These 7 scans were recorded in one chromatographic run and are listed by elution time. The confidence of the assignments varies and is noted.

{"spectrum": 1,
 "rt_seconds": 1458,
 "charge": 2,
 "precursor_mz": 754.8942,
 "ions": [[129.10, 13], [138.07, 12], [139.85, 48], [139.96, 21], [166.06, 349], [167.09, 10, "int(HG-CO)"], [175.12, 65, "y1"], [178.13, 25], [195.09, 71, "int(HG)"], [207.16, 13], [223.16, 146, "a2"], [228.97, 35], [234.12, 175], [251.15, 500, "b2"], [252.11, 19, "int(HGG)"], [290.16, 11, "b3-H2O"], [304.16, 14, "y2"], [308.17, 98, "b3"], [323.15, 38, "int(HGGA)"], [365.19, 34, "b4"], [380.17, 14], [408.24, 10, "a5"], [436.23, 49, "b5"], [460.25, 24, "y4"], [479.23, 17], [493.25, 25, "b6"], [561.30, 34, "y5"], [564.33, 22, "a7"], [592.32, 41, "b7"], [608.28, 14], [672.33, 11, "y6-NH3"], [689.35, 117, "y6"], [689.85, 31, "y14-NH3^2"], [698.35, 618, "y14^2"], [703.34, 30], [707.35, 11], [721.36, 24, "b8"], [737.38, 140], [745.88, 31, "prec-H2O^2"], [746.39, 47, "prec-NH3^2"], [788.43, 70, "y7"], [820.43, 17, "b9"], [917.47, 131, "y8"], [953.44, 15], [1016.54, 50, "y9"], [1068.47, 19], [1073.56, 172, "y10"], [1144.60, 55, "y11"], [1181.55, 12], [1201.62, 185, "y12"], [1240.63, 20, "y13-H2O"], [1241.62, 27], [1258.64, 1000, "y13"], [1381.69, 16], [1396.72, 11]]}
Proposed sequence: IHGGAGVEVQTGVER (prob. 0.99)
Formula: C63H105N21O22
Explained intensity: 79%
Observed mass: 1507.774 Da
Residues the ladder does not order: G12-V13

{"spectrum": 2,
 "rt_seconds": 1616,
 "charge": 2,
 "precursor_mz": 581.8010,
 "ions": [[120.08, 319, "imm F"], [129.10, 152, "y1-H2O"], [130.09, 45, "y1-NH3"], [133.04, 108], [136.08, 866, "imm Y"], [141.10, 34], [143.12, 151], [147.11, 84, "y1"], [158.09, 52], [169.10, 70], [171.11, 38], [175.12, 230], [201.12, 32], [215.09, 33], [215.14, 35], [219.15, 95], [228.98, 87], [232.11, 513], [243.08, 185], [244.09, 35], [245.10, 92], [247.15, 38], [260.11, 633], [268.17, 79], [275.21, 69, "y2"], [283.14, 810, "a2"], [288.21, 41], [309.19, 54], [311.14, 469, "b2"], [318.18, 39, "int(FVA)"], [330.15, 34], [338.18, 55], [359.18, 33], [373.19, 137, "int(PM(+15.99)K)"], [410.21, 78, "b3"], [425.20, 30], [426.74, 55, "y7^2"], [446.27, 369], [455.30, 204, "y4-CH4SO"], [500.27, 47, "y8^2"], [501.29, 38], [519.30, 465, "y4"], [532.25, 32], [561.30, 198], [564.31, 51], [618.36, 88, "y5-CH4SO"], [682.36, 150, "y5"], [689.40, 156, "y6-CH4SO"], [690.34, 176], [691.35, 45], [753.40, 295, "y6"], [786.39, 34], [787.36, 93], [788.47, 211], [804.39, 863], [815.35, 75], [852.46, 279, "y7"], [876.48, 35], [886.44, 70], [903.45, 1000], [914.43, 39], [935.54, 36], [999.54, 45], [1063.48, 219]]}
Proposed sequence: YFVAYPM(+15.99)KK (prob. 0.99)
Formula: C57H83N11O13S
Explained intensity: 43%
Observed mass: 1161.587 Da
Residues the ladder does not order: P6-M7
Another precursor seems to contribute: VC(+57.02)VNEDGTLR (2+), giving 175.12: y1 | 260.11: b2 | 288.21: y2 | 446.27: y4 | 561.30: y5 | 690.34: y6 | 804.39: y7 | 903.45: y8 | 1063.48: y9

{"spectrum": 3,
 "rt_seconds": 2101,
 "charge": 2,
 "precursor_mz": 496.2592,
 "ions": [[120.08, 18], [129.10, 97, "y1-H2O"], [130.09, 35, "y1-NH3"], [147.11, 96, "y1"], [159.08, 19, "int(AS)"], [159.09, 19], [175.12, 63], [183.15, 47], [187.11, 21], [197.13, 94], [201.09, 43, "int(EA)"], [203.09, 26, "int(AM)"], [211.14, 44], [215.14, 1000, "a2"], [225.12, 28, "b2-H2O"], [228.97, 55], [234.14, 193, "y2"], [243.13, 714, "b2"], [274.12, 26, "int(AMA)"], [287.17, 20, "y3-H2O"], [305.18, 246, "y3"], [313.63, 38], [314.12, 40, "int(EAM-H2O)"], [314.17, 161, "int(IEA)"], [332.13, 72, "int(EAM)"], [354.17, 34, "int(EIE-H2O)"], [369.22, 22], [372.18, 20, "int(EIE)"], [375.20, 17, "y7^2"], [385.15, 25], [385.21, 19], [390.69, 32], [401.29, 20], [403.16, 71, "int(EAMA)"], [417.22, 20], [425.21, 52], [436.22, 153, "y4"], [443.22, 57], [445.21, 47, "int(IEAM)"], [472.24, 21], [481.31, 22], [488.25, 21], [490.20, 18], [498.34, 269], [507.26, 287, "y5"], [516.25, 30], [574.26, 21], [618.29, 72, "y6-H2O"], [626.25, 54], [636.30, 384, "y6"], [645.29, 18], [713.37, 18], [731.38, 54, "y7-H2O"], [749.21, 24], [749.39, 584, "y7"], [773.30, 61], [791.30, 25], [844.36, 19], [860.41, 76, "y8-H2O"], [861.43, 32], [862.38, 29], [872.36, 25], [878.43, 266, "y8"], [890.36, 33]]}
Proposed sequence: LEIEAMASK (prob. 0.99)
Formula: C42H74N10O15S
Explained intensity: 78%
Observed mass: 990.504 Da
Residues the ladder does not order: none

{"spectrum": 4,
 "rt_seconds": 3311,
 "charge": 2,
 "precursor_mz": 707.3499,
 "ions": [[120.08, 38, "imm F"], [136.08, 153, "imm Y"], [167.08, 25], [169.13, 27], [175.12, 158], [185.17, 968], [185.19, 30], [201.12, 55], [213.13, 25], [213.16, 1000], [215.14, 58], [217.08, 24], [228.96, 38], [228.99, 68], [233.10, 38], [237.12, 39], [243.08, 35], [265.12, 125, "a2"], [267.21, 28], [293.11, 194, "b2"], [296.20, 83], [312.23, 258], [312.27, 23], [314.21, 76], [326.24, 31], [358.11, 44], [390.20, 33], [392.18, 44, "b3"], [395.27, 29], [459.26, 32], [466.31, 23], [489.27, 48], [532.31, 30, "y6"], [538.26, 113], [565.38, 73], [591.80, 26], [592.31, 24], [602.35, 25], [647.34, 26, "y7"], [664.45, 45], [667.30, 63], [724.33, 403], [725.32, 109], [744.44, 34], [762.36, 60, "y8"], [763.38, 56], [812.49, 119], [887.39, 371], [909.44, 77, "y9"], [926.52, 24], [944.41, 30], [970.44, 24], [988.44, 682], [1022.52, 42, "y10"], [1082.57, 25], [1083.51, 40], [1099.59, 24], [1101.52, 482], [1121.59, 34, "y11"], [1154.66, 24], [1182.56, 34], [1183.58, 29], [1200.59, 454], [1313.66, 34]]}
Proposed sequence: YEVLFDDAGSIGK (prob. 0.90)
Formula: C64H96N14O22
Explained intensity: 11%
Observed mass: 1412.685 Da
Residues the ladder does not order: Y1-E2, A8-K13
Another precursor seems to contribute: VIVLTYGEFSER (2+), giving 175.12: y1 | 213.16: b2 | 312.23: b3 | 538.26: y4 | 667.30: y5 | 724.33: y6 | 887.39: y7 | 988.44: y8 | 1101.52: y9 | 1200.59: y10

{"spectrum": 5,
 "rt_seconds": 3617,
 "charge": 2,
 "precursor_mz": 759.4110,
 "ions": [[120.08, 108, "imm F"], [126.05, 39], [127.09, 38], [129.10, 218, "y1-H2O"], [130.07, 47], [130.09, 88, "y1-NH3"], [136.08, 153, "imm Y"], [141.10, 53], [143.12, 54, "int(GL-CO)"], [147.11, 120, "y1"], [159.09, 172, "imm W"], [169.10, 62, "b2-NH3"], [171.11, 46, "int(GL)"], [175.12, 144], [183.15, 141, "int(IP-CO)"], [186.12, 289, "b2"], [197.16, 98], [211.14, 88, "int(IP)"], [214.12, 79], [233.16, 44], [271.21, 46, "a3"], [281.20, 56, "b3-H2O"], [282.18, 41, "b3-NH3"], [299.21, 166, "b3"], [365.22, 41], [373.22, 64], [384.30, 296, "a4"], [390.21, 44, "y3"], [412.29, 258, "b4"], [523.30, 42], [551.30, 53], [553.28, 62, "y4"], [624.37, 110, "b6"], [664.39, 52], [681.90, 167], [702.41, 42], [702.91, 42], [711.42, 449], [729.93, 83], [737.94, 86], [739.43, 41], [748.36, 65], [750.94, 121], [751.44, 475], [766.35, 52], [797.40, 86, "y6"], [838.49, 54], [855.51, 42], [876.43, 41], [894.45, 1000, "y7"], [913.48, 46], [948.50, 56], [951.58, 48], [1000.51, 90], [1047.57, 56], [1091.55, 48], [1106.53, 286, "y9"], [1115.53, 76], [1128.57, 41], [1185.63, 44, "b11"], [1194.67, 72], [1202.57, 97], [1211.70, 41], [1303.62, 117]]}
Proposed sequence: KGLIPDPPFYGWK (prob. 0.99)
Formula: C76H108N16O17
Explained intensity: 55%
Observed mass: 1516.807 Da
Residues the ladder does not order: K1-G2, P5-D6, P8-F9

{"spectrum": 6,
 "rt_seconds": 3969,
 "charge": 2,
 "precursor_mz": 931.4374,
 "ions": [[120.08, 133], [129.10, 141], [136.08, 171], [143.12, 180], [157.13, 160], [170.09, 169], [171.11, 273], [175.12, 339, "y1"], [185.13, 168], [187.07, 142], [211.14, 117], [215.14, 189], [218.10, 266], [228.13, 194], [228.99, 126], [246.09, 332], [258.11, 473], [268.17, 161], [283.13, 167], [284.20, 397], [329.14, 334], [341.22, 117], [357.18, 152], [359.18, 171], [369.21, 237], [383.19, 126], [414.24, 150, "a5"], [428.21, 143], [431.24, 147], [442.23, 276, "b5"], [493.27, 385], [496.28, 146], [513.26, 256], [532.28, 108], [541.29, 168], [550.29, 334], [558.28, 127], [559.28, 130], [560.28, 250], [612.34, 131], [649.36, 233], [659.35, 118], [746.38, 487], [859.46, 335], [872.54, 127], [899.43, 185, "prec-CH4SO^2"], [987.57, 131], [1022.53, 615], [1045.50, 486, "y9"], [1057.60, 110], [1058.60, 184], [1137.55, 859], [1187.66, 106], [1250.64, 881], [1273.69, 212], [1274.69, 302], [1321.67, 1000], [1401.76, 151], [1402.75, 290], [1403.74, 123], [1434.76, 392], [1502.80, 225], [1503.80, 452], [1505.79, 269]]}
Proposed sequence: VVDGADLM(+15.99)PEDIVDMAR (prob. 0.60); something unlisted (prob. 0.40)
Observed mass: 1860.860 Da
Another precursor seems to contribute: VAGEALALDYLSVEQQR (2+), giving 171.11: b2 | 228.13: b3 | 357.18: b4 | 428.21: b5 | 431.24: y3 | 560.28: y4 | 612.34: b7 | 659.35: y5 | 746.38: y6 | 859.46: y7 | 1022.53: y8 | 1137.55: y9 | 1250.64: y10 | 1321.67: y11 | 1434.76: y12 | 1505.79: y13

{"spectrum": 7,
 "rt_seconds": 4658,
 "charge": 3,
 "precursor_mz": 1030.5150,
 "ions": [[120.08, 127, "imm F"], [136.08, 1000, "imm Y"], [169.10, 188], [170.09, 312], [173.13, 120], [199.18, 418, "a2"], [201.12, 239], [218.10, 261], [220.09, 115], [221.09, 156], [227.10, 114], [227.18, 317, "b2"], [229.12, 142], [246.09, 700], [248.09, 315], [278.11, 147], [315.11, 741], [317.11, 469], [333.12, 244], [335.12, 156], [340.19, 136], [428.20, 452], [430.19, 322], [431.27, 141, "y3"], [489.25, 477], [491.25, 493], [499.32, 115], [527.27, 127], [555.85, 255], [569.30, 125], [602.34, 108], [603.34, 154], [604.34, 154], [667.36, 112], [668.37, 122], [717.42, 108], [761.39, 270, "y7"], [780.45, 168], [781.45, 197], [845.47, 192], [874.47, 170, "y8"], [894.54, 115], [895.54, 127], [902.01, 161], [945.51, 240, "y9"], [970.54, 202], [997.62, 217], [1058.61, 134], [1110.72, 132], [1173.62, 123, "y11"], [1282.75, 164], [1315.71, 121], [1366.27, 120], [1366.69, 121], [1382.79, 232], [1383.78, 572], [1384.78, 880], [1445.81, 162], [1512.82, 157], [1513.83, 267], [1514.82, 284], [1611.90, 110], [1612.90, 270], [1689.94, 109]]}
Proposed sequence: LIYPAMQVSDIFYM(+15.99)DLDIALGGTDQRK (prob. 0.60); LIYPAM(+15.99)QVSDIFYMDLDIALGGTDQRK (prob. 0.30)
Observed mass: 3088.523 Da

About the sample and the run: Sample details: organism: Metallosphaera javensis; material: whole cells; treatment: none (host monoculture). Proteins were cut into peptides with trypsin. The instrument was Orbitrap Exploris 480, and the fragmentation method was HCD.